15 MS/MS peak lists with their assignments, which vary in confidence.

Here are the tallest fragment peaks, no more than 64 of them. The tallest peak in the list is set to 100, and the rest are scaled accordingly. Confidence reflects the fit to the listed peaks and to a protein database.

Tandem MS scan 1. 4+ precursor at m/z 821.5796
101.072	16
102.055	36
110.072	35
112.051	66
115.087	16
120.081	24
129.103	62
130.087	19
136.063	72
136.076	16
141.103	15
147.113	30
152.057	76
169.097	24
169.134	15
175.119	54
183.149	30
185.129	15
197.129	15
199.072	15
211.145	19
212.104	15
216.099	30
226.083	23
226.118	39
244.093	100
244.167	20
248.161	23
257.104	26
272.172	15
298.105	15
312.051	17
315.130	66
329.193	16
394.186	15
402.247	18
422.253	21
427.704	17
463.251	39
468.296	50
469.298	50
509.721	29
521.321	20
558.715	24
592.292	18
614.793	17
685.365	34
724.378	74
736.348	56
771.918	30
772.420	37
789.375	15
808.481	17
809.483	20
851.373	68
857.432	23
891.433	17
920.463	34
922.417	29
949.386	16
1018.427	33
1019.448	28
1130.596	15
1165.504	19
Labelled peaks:
101.072,Imm-Q
102.055,Imm-E
110.072,Imm-H
129.103,y1-H2O
130.087,y1-NH3
147.113,y1
169.134,a2
197.129,b2
244.093,int. ADG
248.161,y2
315.130,int. NEA
422.253,b4-H3PO4
463.251,y4
521.321,b5-H3PO4
592.292,y5
736.348,y7
851.373,y8
922.417,y9
1165.504,y11
Match: VPS[Phospho]RVPS[Phospho]S[Phospho]VGEEGDHTMINEADGSESQTK - about even or VPS[Phospho]RVPS[Phospho]SVGEEGDHT[Phospho]MINEADGSESQTK - less likely or VPS[Phospho]RVPSS[Phospho]VGEEGDHT[Phospho]MINEADGSESQTK - less likely
Localization is not certain.

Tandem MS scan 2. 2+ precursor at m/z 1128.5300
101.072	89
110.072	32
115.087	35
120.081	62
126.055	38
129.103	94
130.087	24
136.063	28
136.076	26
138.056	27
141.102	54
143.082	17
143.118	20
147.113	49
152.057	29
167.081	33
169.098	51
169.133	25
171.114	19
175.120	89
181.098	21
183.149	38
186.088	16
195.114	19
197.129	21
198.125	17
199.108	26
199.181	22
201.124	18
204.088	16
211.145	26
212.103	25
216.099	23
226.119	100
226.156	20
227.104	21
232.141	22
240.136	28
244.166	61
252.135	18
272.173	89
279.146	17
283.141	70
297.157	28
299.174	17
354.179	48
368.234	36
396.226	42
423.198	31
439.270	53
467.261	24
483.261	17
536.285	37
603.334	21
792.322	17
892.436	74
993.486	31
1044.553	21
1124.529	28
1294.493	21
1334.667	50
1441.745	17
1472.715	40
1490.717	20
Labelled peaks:
101.072,Imm-Q
120.081,Imm-F
141.102,a2
169.098,b2
175.120,y1
272.173,y2
279.146,b3-H2O
283.141,int. PQG
297.157,b3
299.174,int. QGL
354.179,b4
396.226,int. PQGL
439.270,a5
467.261,b5
483.261,int. PQGLS
536.285,b6-H2O
892.436,y8
993.486,y9
1124.529,y10
1334.667,y12
1490.717,y14-H3PO4
Match: APQGLSISS[Phospho]PIMTPMSGTFPR with an M+1 precursor - about even or APQGLSIS[Phospho]SPIMTPMSGTFPR with an M+1 precursor - less likely or APQGLS[Phospho]ISSPIMTPMSGTFPR with an M+1 precursor - less likely
Localization is not certain.

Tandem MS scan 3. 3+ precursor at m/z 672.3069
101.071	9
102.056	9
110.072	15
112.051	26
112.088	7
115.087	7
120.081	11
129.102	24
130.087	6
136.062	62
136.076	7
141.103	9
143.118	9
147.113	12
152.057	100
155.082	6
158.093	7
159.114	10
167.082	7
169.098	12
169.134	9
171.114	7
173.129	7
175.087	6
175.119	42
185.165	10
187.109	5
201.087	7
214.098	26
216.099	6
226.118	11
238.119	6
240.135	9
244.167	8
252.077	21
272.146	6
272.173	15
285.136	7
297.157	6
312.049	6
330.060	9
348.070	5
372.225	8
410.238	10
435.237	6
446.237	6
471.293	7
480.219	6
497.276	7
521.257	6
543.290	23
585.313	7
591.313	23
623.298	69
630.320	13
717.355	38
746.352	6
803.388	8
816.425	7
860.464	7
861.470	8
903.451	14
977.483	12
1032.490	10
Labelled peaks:
101.071,Imm-Q
102.056,Imm-E
112.088,Imm-R-NH3
143.118,a2
158.093,y1-NH3
171.114,b2
175.119,y1
240.135,b3-H3PO4
272.146,y5^2
297.157,b4-H3PO4
410.238,b5-H3PO4
446.237,y4
497.276,b6-H3PO4
543.290,y5
630.320,y6
717.355,y7
816.425,y8
903.451,y9
Match: GLS[Phospho]GLSQSNDASVSSPAAER with an M+2 precursor - about even or GLSGLSQS[Phospho]NDASVSSPAAER with an M+2 precursor - less likely or GLSGLS[Phospho]QSNDASVSSPAAER with an M+2 precursor - less likely
Localization is not certain.

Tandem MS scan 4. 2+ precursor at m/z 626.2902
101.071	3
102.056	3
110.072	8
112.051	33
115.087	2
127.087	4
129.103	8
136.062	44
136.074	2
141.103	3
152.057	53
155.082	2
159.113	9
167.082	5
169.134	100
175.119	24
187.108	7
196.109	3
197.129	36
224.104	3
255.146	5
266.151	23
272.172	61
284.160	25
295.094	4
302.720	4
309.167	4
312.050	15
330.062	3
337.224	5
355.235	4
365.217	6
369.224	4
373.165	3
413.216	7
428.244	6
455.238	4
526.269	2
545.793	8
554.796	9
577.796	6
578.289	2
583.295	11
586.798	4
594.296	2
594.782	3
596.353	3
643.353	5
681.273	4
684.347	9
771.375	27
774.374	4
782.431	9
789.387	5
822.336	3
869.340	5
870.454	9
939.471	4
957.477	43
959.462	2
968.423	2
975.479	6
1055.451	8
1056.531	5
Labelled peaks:
159.113,int. VS-CO
169.134,a2
175.119,y1
187.108,int. VS
197.129,b2
255.146,y2-NH3
266.151,b3-H2O
272.172,y2
284.160,b3
365.217,b4-H2O
455.238,y4-H3PO4
526.269,y5-H3PO4
583.295,y6-H3PO4
681.273,y6
684.347,y7-H3PO4
771.375,y8-H3PO4
870.454,y9-H3PO4
957.477,y10-H3PO4
968.423,y9
1055.451,y10
Match: PVSVSTGANS[Phospho]PR - almost certain
Modified residues: phosphorylation on S10
Residues the ladder does not order: P1-V2, V4-T6, G7-S10

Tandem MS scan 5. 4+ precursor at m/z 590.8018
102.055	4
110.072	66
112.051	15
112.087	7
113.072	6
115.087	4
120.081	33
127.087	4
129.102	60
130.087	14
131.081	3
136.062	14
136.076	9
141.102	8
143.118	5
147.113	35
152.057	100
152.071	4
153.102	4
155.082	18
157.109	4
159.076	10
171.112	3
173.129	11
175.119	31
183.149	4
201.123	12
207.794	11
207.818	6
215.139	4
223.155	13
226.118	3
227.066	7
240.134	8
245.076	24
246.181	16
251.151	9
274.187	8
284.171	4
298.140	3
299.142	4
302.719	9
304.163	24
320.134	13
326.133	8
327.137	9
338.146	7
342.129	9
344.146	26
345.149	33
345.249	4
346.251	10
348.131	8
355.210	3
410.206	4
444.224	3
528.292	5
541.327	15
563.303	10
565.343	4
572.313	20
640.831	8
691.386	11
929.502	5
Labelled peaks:
110.072,Imm-H
112.087,Imm-R-NH3
129.102,y1-H2O
130.087,y1-NH3
131.081,a2
147.113,y1
159.076,b2
284.171,y2
355.210,y3
565.343,y5
691.386,y7-H3PO4
Match: GTPGVGTTIRPTSGSSLGS[Phospho]PLAHK with an M+2 precursor - about even or GTPGVGTTIRPTSGSS[Phospho]LGSPLAHK with an M+2 precursor - less likely
Localization is not certain.

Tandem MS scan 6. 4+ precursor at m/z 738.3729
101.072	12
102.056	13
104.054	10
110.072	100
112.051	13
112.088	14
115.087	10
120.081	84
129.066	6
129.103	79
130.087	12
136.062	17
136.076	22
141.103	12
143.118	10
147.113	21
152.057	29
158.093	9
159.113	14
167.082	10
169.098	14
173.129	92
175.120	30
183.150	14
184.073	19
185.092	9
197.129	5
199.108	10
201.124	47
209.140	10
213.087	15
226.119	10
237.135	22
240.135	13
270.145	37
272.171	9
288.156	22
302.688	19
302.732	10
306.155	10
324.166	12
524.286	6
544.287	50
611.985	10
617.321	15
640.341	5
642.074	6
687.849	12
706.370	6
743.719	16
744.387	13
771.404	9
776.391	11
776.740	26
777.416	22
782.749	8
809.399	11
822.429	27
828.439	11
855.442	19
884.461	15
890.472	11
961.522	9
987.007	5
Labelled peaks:
110.072,Imm-H
112.088,Imm-R-NH3
120.081,Imm-F
158.093,y1-NH3
167.082,int. PS-H2O
173.129,a2
175.120,y1
185.092,int. PS
201.124,b2
209.140,int. VH-CO
237.135,int. VH
270.145,b3-H2O
288.156,b3
324.166,int. SVH
524.286,b5
544.287,y5
687.849,y14-H3PO4^2
744.387,y15-H3PO4^2
776.391,y23^3
809.399,y24^3
Match: SLSVHVTRPSVGSGIGSGFGSIRS[Phospho]PNTGR with an M+1 precursor - about even or SLSVHVTRPSVGSGIGS[Phospho]GFGSIRSPNTGR with an M+1 precursor - less likely or SLSVHVTRPSVGSGIGSGFGS[Phospho]IRSPNTGR with an M+1 precursor - less likely
Localization is not certain.

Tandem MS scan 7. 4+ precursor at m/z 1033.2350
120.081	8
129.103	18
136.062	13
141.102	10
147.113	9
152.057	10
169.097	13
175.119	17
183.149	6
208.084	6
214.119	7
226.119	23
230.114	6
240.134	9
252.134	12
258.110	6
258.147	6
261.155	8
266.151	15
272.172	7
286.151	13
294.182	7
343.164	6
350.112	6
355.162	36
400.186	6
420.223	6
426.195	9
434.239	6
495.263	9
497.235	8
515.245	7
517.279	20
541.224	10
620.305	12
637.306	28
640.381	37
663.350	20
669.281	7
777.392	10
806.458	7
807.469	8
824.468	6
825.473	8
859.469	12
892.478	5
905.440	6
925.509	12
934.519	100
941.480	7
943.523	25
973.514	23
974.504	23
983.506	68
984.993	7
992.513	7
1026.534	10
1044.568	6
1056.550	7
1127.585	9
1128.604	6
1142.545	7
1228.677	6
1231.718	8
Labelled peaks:
120.081,Imm-F
129.103,y1-H2O
147.113,y1
261.155,y2
495.263,y4
663.350,y6
777.392,y7
973.514,y9
1026.534,b10
1056.550,y10-H3PO4
1127.585,b11
Match: KSNQNLNAGVTPAADADQPQEPPAPAT[Phospho]PIT[Phospho]PVNPASFNK with an M+2 precursor - about even or KSNQNLNAGVT[Phospho]PAADADQPQEPPAPATPIT[Phospho]PVNPASFNK with an M+2 precursor - less likely
Localization is not certain.

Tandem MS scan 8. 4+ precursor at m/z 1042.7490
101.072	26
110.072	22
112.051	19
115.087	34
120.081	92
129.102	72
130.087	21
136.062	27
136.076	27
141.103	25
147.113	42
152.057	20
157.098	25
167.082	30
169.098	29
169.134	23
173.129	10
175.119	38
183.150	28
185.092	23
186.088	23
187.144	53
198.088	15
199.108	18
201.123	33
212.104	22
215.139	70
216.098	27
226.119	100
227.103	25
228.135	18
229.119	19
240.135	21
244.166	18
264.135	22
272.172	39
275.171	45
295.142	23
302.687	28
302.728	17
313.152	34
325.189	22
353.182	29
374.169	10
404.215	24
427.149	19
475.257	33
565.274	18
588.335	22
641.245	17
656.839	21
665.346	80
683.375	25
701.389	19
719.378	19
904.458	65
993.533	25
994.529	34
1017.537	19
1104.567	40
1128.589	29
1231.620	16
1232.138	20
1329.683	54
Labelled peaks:
101.072,Imm-Q
120.081,Imm-F
129.102,y1-H2O
130.087,y1-NH3
147.113,y1
187.144,a2
201.123,y2-NH3
215.139,b2
275.171,y3
295.142,int. SQP-H2O
313.152,int. SQP
353.182,int. PSPA
374.169,int. TGSQ
404.215,y4
475.257,y5
588.335,y6
656.839,y13-NH3^2
665.346,y13^2
683.375,b7-H2O
701.389,b7
719.378,y7
904.458,y9
1017.537,y10
1104.567,y11
1329.683,y13
Match: TLITGSQPLPS[Phospho]PLN[Deamidated]ASFNQGSM[Oxidation]FPSPAPQSLGQMLAEGAK with an M+1 precursor - less likely or TLITGSQPLPS[Phospho]PLNASFN[Deamidated]QGSM[Oxidation]FPSPAPQSLGQMLAEGAK with an M+1 precursor - less likely or TLITGSQPLPS[Phospho]PLNASFNQ[Deamidated]GSM[Oxidation]FPSPAPQSLGQMLAEGAK with an M+1 precursor - less likely or TLITGSQPLPS[Phospho]PLNASFNQGSM[Oxidation]FPSPAPQSLGQMLAEGAK with an M+2 precursor - less likely
Either deamidation, or the instrument picked a heavier isotope.

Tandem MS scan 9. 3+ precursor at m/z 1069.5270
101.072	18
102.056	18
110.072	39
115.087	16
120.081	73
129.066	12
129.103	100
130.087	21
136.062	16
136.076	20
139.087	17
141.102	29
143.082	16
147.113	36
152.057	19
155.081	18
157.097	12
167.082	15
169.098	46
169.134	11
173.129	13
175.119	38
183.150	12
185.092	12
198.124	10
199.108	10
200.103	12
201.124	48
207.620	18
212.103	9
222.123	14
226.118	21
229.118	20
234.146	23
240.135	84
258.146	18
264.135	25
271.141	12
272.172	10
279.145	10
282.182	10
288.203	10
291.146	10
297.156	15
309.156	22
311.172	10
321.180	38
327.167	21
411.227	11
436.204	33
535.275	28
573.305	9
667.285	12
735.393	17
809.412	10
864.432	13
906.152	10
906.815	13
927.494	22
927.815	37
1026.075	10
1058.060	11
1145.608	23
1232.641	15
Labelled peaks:
102.056,a1
110.072,Imm-H
129.103,y1-H2O
130.087,y1-NH3
136.076,Imm-Y
147.113,y1
234.146,y2
240.135,b2-H2O
258.146,b2
282.182,int. PAI
321.180,y3
327.167,b3-H3PO4
411.227,int. PAIE
436.204,y4
535.275,y5
573.305,y11^2
667.285,int. PPGYHD
735.393,y7
864.432,y8
1145.608,y11
1232.641,y12
Match: EKS[Phospho]PPGYHDGRPVIM[Oxidation]VLSPAIESIVDSSK with an M+2 precursor - more likely than not or EKSPPGY[Phospho]HDGRPVIM[Oxidation]VLSPAIESIVDSSK with an M+2 precursor - less likely
Localization is not certain.

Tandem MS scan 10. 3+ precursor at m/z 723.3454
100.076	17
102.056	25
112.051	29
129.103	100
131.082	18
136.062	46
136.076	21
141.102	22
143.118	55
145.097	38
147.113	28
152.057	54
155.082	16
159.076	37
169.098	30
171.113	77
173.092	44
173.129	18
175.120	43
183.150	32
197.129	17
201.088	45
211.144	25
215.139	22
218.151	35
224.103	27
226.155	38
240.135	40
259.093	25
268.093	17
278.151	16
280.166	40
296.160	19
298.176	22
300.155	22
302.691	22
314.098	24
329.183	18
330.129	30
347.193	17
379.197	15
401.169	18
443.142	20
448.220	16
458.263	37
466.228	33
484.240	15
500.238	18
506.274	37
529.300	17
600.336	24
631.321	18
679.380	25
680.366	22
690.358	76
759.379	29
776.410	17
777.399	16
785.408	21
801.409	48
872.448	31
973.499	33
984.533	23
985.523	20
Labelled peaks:
102.056,Imm-E
129.103,y1-H2O
143.118,a2
147.113,y1
171.113,b2
218.151,y2
278.151,int. PPT-H2O
296.160,int. PPT
300.155,b3
329.183,y3-H2O
330.129,int. AEE
347.193,y3
401.169,int. AEEA
484.240,int. PPTTS
500.238,b5
529.300,y5-H3PO4
600.336,y6-H3PO4
690.358,precursor-H3PO4^3
785.408,y16-H3PO4^2
801.409,y8-H3PO4
872.448,y9-H3PO4
973.499,y10-H3PO4
Match: VAEEAPPTTSLTASNAS[Phospho]LEAK with an M+1 precursor - highly likely
Modified residues: phosphorylation on S17
Residues the ladder does not order: V1-A2, E4-A5, P6-L18

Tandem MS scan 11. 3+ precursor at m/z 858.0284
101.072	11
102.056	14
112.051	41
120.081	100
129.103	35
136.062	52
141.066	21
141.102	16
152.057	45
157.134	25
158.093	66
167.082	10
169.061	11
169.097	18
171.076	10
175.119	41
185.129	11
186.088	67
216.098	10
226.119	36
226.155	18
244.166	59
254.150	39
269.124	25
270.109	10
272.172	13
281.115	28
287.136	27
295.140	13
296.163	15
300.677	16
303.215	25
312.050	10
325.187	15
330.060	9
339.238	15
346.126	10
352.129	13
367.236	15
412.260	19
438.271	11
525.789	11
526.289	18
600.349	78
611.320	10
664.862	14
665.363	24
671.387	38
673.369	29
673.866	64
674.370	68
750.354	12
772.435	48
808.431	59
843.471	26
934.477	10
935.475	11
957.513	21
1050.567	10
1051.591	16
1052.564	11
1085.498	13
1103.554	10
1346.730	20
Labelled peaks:
102.056,Imm-E
157.134,a2
158.093,y1-NH3
175.119,y1
185.129,b2
254.150,b3-H3PO4
269.124,int. NAT-H2O
287.136,int. NAT
300.677,y5^2
303.215,y2
352.129,b3
367.236,b4-H3PO4
438.271,b5-H3PO4
600.349,y5
671.387,y6
772.435,y7
843.471,y8
957.513,y9
Match: ALS[Phospho]LAS[Phospho]T[Phospho]KGGSSDAENATAPAEKR - less likely or ALS[Phospho]LAS[Phospho]TKGGSS[Phospho]DAENATAPAEKR - less likely or ALS[Phospho]LAST[Phospho]KGGSS[Phospho]DAENATAPAEKR - less likely or ALS[Phospho]LAS[Phospho]TKGGS[Phospho]SDAENATAPAEKR - less likely
Localization is not certain.

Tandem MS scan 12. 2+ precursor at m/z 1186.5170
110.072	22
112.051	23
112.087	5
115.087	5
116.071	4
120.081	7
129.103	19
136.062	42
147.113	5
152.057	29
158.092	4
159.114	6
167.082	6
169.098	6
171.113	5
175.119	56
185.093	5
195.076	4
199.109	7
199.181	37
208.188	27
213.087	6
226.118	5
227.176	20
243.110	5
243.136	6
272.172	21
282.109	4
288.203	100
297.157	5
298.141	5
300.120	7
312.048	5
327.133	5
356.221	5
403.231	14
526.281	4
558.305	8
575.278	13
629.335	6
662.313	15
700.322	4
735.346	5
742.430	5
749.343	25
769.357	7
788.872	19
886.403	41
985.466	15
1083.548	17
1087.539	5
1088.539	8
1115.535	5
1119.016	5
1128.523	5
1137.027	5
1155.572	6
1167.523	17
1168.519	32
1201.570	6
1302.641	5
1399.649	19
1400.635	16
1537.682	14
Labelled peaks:
110.072,Imm-H
112.087,Imm-R-NH3
158.092,y1-NH3
171.113,int. PT-CO
175.119,y1
199.109,int. PT
199.181,a2
227.176,b2
243.136,int. IE
288.203,y2
356.221,b3
403.231,y3
575.278,y5
662.313,y6
700.322,y13^2
749.343,y7
886.403,y8
985.466,y9
1137.027,precursor-H3PO4^2
1399.649,y13
Match: LIETSSSSS[Phospho]PTSEVHSSGDDLR with an M+1 precursor - about even or LIETSSS[Phospho]SSPTSEVHSSGDDLR with an M+1 precursor - less likely or LIETSSSS[Phospho]SPTSEVHSSGDDLR with an M+1 precursor - less likely or LIETS[Phospho]SSSSPTSEVHSSGDDLR with an M+1 precursor - less likely
Localization is not certain.

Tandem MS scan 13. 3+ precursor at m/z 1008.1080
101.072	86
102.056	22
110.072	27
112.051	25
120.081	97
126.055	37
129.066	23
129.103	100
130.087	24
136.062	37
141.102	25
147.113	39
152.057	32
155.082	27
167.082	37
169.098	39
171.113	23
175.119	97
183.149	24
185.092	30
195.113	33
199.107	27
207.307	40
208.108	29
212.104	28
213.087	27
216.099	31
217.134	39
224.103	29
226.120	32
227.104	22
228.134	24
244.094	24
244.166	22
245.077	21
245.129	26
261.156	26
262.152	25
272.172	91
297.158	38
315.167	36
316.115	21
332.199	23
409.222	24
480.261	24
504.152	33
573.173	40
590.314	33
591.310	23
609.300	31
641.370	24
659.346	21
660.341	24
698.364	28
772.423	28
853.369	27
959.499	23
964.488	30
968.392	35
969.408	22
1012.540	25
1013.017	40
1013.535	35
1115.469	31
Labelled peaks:
101.072,Imm-Q
102.056,Imm-E
120.081,Imm-F
169.098,b2-H2O
175.119,y1
245.129,y2-NH3
262.152,y2
297.158,b3-H2O
315.167,b3
316.115,int. DEA
409.222,y3
480.261,y4
609.300,y5
853.369,y7
968.392,y8
1115.469,y9
Match: VSQVDEAIKADAASS[Phospho]PEQFDEDEAFSR with an M+1 precursor - about even or VSQVDEAIKADAAS[Phospho]SPEQFDEDEAFSR with an M+1 precursor - less likely or VS[Phospho]QVDEAIKADAASSPEQFDEDEAFSR with an M+1 precursor - less likely
Localization is not certain.

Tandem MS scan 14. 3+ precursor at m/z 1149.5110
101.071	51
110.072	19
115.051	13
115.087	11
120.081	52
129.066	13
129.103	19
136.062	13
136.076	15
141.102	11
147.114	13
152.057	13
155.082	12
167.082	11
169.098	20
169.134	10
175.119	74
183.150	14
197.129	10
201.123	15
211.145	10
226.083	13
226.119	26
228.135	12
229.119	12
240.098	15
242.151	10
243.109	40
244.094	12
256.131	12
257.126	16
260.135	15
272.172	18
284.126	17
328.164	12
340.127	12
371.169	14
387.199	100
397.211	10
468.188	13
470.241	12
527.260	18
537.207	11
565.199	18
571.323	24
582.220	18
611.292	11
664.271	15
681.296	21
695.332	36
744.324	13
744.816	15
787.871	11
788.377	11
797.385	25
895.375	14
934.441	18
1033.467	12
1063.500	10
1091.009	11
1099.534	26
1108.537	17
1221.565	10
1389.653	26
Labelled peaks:
101.071,Imm-Q
110.072,Imm-H
115.051,b2
120.081,Imm-F
129.066,int. GA
141.102,int. AP-CO
169.098,int. AP
175.119,y1
201.123,int. VE-CO
226.083,b3-NH3
226.119,int. GAP
228.135,int. NL
229.119,int. VE
243.109,b3
244.094,int. EN
256.131,int. PAS
257.126,int. QQ
328.164,int. NNV
371.169,b4
387.199,y3
468.188,b5-NH3
470.241,y4-H3PO4
527.260,y5-H3PO4
582.220,b6-NH3
611.292,y13-H3PO4^2
681.296,b7-NH3
695.332,y15-H3PO4^2
744.324,y15^2
787.871,y18-H3PO4^2
788.377,y18-H3PO4^2+i
797.385,y9-H3PO4
895.375,y9
934.441,y10-H3PO4
1063.500,y11-H3PO4
1221.565,y13-H3PO4
1389.653,y15-H3PO4
Match: GGQQNNVENLLDIDFDGGAPASAEHGGGVGT[Phospho]PDR with an M+2 precursor - highly likely
Modified residues: phosphorylation on T31
Residues the ladder does not order: N5-A19, P20-H25, G26-T31, P32-D33

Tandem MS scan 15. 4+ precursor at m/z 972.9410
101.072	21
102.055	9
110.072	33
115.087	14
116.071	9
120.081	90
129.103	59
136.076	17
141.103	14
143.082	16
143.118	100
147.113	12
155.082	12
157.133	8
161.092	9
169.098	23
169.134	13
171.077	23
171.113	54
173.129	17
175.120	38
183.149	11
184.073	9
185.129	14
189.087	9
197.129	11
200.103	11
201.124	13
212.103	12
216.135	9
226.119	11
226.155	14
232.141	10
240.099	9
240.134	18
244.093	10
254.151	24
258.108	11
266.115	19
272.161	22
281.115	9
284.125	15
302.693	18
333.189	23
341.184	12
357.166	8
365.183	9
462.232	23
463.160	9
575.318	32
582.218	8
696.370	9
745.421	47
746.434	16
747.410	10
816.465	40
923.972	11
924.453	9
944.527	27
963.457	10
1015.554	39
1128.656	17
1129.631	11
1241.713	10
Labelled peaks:
101.072,Imm-Q
102.055,Imm-E
110.072,Imm-H
120.081,Imm-F
143.118,a2
157.133,int. LA-CO
161.092,int. TS-CO
171.077,int. TS-H2O
171.113,b2
175.120,y1
185.129,int. LA
189.087,int. TS
200.103,int. AQ
216.135,int. SK
244.093,int. DQ
254.151,b3-H2O
272.161,b3
333.189,y3
341.184,b4-H2O
462.232,y4
575.318,y5
745.421,y7
747.410,y14^2
816.465,y8
944.527,y9
1015.554,y10
1241.713,y12
Match: GLTSSGS[Phospho]TSESKFDQDEIDAEEHDLLAQAGLLESAR with an M+2 precursor - less likely or GLTSSGSTS[Phospho]ESKFDQDEIDAEEHDLLAQAGLLESAR with an M+2 precursor - less likely or GLTSSGSTSES[Phospho]KFDQDEIDAEEHDLLAQAGLLESAR with an M+2 precursor - less likely or GLTSSGST[Phospho]SESKFDQDEIDAEEHDLLAQAGLLESAR with an M+2 precursor - less likely
Localization is not certain.

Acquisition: The sample was taken from Neurospora crassa. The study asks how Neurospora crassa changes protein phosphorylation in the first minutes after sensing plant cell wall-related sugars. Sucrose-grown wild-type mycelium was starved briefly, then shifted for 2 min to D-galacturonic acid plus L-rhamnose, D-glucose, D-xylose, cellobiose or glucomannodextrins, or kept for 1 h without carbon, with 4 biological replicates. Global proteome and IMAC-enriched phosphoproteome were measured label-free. Peptides were produced with trypsin as the protease. Note that the instrument was Q Exactive.